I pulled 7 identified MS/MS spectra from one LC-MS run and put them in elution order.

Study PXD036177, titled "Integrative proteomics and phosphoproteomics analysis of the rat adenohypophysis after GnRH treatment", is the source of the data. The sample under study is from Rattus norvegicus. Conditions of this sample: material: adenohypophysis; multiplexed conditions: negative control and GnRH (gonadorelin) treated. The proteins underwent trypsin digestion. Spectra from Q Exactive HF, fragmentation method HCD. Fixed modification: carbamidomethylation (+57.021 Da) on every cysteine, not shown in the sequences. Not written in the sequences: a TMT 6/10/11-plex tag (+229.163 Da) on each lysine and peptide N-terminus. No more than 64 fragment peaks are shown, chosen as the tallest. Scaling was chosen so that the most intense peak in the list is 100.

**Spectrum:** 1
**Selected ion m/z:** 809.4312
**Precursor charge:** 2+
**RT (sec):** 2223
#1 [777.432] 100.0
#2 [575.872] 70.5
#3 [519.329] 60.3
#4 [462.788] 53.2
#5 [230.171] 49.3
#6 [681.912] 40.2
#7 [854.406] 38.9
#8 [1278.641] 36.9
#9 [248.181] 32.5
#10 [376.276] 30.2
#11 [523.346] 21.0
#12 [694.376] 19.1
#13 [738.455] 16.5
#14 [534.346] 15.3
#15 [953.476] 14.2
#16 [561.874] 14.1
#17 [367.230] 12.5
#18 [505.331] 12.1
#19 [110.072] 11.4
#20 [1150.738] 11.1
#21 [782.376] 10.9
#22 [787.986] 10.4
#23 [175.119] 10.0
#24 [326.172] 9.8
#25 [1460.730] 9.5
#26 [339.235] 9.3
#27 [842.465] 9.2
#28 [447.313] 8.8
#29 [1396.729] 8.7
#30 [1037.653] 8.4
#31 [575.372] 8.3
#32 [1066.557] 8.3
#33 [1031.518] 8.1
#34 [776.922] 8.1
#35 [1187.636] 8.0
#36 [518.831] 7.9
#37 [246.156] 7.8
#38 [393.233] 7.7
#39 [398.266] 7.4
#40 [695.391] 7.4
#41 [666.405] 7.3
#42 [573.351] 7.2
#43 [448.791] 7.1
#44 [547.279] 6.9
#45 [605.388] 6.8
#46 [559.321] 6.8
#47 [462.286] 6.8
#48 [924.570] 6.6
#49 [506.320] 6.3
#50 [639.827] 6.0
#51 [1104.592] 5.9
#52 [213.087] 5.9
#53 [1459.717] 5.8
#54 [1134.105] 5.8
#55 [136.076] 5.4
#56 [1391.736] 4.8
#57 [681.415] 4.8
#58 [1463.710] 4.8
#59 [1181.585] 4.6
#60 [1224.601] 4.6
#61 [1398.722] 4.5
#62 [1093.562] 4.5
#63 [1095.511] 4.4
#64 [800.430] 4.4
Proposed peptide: HM[Oxidation]YVFGDFK
Estimated probability: 0.90
Other possibilities: none in contention
Assigned peaks: 376.276 y1 | 523.346 y2 | 695.391 y4 | 842.465 y5 | 1104.592 y7 | 367.230 b1 | 1095.511 b7 | 505.331 y2-H2O | 506.320 y2-NH3 | 1187.636 y8-CH4SO | 1031.518 b7-CH4SO | 339.235 a1 | 777.432 prec-CH4SO++ | 800.430 prec-H2O++ | 110.072 immonium H | 136.076 immonium Y | 230.171 cleaved tag
Probable second peptide in the scan: KAHEILPDLVCCSAK (3+, m/z 810.13): 447.313 y2 | 534.346 y3 | 694.376 y4 | 854.406 y5 | 924.570 b4 | 953.476 y6 | 1037.653 b5 | 1066.557 y7 | 1150.738 b6 | 1181.585 y8 | 1278.641 y9

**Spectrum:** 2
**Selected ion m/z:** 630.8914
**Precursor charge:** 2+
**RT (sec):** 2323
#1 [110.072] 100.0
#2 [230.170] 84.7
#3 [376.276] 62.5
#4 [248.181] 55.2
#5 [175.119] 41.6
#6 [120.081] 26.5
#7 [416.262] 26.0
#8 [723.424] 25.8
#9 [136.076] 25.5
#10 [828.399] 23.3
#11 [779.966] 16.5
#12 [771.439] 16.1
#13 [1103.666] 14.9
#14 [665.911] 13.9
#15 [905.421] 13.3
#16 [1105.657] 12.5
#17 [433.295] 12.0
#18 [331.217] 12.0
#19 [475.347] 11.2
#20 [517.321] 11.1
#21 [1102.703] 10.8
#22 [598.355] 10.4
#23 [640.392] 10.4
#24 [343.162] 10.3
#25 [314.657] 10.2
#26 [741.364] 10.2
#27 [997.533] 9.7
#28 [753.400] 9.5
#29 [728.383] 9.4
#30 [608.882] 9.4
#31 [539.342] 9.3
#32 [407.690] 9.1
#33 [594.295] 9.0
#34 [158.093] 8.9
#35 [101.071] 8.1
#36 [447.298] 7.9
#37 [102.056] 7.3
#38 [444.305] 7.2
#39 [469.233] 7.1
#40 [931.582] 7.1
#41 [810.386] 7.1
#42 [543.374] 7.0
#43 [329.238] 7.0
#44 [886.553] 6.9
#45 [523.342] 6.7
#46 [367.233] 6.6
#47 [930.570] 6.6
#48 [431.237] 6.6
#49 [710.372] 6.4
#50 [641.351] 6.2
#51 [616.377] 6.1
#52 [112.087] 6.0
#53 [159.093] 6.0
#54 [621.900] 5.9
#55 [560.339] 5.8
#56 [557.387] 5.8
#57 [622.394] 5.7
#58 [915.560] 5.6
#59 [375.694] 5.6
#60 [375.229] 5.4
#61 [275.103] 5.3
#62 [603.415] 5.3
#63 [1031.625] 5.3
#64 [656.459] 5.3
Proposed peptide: TLLVTEVTR
Estimated probability: 0.90
Other possibilities: none in contention
Assigned peaks: 175.119 y1 | 375.229 y3 | 930.570 y8 | 331.217 b1 | 444.305 b2 | 557.387 b3 | 656.459 b4 | 886.553 b6 | 158.093 y1-NH3 | 102.056 immonium E | 112.087 immonium R-NH3 | 230.170 cleaved tag

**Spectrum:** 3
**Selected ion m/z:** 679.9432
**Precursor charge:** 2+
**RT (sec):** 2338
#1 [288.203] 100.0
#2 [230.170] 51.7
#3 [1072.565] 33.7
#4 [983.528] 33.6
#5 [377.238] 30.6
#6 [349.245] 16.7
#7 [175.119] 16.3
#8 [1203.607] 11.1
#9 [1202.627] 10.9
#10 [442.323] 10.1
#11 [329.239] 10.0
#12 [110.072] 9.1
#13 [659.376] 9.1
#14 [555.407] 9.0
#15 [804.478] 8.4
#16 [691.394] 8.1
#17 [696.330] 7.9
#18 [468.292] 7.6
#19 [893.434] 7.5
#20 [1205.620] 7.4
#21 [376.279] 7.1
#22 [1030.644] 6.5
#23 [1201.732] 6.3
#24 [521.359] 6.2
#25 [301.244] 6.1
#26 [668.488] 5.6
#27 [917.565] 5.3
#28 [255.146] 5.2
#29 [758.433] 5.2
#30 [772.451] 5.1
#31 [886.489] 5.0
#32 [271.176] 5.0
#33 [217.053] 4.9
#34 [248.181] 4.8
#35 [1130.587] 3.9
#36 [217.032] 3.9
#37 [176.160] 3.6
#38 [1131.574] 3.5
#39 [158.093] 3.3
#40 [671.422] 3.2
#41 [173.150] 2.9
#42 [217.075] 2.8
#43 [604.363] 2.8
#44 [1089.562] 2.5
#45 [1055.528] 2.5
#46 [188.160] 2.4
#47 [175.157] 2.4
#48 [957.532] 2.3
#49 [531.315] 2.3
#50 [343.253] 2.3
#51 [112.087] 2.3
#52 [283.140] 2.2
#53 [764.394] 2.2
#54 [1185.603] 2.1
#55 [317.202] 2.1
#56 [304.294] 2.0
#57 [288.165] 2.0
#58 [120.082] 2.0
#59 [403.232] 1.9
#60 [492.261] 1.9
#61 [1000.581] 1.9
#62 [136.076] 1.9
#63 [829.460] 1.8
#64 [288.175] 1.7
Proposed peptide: VLIISNNK
Estimated probability: 0.90
Other possibilities: none in contention
Assigned peaks: 376.279 y1 | 604.363 y3 | 691.394 y4 | 804.478 y5 | 917.565 y6 | 1030.644 y7 | 329.239 b1 | 442.323 b2 | 555.407 b3 | 668.488 b4 | 301.244 a1 | 230.170 cleaved tag
Probable second peptide in the scan: FPGQLNADLR (2+, m/z 680.38): 175.119 y1 | 288.203 y2 | 403.232 y3 | 531.315 b3 | 659.376 b4 | 772.451 b5 | 957.532 b7 | 983.528 y9 | 1072.565 b8

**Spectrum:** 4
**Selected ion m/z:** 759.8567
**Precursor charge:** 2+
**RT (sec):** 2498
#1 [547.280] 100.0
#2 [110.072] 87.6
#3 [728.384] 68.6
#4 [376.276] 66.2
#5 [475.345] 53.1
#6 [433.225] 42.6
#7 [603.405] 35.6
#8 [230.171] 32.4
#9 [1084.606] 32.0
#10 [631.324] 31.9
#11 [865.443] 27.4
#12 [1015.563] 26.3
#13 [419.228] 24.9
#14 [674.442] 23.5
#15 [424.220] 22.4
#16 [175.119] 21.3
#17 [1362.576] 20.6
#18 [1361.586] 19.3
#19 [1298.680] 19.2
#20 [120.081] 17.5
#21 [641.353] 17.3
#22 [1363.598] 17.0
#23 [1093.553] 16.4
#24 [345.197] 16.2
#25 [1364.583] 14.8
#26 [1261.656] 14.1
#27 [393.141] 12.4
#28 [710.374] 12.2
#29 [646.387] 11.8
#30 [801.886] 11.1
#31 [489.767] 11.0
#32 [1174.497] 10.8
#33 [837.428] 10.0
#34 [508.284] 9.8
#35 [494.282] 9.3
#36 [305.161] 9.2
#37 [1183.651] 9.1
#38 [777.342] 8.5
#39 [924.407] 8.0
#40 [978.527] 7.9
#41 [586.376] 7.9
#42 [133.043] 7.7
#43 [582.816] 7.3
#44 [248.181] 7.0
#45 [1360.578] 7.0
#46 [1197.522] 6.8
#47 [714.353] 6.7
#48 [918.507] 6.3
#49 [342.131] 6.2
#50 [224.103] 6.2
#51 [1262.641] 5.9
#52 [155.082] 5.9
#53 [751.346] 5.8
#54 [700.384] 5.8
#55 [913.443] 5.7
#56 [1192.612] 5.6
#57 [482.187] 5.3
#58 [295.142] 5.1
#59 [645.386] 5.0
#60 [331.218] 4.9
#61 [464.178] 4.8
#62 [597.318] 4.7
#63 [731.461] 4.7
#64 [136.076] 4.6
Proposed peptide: DCTGNFCLFR
Estimated probability: 0.90
Other possibilities: none in contention
Assigned peaks: 175.119 y1 | 913.443 y7 | 1174.497 y9 | 345.197 b1 | 777.342 b5 | 924.407 b6 | 1197.522 b8 | 305.161 y2-NH3 | 751.346 prec-NH3++ | 120.081 immonium F | 133.043 immonium C(cam) | 230.171 cleaved tag

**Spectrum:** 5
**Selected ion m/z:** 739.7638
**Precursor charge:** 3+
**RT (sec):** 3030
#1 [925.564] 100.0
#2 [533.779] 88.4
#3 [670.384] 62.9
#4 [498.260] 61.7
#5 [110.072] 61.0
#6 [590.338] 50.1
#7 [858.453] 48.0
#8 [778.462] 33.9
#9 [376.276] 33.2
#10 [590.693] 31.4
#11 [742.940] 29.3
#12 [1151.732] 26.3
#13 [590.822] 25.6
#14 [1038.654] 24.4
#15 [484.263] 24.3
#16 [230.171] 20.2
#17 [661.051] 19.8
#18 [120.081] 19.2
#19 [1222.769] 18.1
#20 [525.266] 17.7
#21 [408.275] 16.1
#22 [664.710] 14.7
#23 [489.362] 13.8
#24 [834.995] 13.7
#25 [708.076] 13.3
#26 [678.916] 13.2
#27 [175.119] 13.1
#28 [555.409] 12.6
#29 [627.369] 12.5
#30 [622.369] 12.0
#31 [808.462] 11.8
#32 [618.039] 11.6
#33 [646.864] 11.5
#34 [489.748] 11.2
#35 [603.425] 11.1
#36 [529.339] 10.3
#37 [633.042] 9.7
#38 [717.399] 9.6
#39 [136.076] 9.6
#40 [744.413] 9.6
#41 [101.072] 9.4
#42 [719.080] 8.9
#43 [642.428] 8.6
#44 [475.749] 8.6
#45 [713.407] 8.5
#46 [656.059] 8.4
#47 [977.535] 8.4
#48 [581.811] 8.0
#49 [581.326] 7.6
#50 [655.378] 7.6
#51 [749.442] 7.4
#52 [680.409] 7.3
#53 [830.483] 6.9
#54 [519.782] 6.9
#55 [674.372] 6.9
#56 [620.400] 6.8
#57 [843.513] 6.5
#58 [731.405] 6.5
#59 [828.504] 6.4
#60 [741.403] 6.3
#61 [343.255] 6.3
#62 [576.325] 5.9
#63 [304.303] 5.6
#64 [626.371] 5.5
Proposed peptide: EIGNTNHALLPWLLLQR
Estimated probability: 0.98
Other possibilities: none in contention
Assigned peaks: 175.119 y1 | 642.428 y5 | 828.504 y6 | 925.564 y7 | 1038.654 y8 | 1151.732 y9 | 1222.769 y10 | 744.413 b5 | 858.453 b6 | 498.260 b7++ | 533.779 b8++ | 646.864 b10++ | 489.748 b7-NH3++ | 525.266 b8-NH3++ | 581.811 b9-NH3++ | 101.072 immonium Q | 110.072 immonium H | 230.171 cleaved tag
Probable second peptide in the scan: EMLAGCGAGTCQVIVTTPMEMLK (4+, m/z 739.63): 376.276 y1 | 489.362 y2 | 620.400 y3 | 674.372 b4 | 749.442 y4 | 977.535 y6

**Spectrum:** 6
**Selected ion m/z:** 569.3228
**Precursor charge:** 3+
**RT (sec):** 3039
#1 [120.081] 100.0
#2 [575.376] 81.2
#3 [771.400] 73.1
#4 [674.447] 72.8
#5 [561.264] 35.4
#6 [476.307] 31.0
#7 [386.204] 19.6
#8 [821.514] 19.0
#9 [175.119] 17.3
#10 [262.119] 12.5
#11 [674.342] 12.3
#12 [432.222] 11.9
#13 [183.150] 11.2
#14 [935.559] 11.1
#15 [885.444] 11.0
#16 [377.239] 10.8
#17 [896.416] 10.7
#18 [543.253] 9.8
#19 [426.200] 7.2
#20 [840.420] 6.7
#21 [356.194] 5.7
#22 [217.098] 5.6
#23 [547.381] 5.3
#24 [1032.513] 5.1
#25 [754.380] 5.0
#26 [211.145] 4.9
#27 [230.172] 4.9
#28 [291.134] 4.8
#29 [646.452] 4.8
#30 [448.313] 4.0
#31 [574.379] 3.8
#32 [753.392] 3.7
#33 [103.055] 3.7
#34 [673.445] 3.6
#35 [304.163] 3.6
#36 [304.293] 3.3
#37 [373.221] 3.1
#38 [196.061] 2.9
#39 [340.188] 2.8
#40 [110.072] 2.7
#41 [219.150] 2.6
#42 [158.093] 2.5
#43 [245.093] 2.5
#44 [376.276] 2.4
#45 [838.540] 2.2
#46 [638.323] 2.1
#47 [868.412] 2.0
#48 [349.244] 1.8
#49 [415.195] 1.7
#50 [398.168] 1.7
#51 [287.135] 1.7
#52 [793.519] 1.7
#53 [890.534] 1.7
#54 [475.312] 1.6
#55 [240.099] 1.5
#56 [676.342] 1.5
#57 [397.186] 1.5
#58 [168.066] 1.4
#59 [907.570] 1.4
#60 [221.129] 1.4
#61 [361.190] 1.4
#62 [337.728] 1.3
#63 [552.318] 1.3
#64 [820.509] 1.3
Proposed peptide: FVVVFNPLEQER
Estimated probability: 0.99
Other possibilities: none in contention
Assigned peaks: 175.119 y1 | 304.163 y2 | 432.222 y3 | 561.264 y4 | 674.342 y5 | 771.400 y6 | 386.204 y6++ | 885.444 y7 | 1032.513 y8 | 377.239 b1 | 476.307 b2 | 575.376 b3 | 674.447 b4 | 821.514 b5 | 935.559 b6 | 158.093 y1-NH3 | 287.135 y2-NH3 | 415.195 y3-NH3 | 543.253 y4-H2O | 753.392 y6-H2O | 754.380 y6-NH3 | 868.412 y7-NH3 | 349.244 a1 | 448.313 a2 | 547.381 a3 | 646.452 a4 | 793.519 a5 | 183.150 internal-PL-CO | 211.145 internal-PL | 262.119 internal-FN | 340.188 internal-PLE | 361.190 internal-VFN | 120.081 immonium F | 230.172 cleaved tag

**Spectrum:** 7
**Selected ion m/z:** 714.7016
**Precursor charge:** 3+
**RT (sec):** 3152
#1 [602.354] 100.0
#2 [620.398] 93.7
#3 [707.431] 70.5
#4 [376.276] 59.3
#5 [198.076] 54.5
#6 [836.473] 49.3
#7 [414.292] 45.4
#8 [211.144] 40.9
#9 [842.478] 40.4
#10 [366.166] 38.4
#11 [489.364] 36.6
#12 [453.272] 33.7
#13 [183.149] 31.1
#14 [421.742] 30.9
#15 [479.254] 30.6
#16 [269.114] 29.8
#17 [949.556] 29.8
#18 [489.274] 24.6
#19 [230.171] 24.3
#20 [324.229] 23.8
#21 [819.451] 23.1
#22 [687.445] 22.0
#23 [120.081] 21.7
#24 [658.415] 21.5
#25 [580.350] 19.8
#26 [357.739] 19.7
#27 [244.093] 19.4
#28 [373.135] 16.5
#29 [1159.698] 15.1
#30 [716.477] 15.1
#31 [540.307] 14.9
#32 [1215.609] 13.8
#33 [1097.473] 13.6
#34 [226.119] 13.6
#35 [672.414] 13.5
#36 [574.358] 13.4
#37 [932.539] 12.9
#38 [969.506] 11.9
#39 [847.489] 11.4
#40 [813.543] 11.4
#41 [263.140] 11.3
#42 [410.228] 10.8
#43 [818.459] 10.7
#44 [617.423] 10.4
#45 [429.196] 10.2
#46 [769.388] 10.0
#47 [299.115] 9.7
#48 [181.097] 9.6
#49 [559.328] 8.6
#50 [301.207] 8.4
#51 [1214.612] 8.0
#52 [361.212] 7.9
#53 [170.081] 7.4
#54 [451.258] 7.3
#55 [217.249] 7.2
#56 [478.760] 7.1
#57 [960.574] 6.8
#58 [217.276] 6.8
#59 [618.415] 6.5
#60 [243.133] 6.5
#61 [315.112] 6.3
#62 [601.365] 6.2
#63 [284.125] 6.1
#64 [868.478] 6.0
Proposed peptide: SELLM[Oxidation]IIQMETQSSMR
Estimated probability: 0.90
Other possibilities: none in contention
Assigned peaks: 1097.473 y9 | 559.328 b3 | 672.414 b4 | 819.451 b5 | 932.539 b6 | 230.171 cleaved tag